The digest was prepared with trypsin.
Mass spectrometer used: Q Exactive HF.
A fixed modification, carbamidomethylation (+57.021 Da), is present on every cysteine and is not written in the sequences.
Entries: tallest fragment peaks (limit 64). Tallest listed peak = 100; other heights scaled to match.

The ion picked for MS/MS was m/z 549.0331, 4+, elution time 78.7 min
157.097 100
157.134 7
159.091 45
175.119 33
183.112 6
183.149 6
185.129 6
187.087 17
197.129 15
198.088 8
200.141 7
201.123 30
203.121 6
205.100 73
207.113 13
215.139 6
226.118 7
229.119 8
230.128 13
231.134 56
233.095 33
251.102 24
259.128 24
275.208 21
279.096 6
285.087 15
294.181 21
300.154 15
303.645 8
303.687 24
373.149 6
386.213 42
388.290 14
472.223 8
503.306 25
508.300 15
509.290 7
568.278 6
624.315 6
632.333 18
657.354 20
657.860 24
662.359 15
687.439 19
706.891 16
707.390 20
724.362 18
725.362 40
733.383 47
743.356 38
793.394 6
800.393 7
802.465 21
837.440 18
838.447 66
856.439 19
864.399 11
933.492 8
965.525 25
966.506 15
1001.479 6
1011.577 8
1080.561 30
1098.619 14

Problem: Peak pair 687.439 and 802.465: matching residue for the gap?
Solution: The residue matching the gap of 115.026 is aspartate (D), residue mass 115.027.

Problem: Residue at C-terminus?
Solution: K = lysine.

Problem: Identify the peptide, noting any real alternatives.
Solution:
* AKAELDDLAWDYDAIDIKK (confidence 99%)

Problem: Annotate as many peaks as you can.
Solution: 159.091: Imm-W, 183.112: b2-NH3, 200.141: b2, 275.208: y2, 388.290: y3, 687.439: y6, 743.356: b7, 802.465: y7, 856.439: b8, 965.525: y8, 1080.561: y9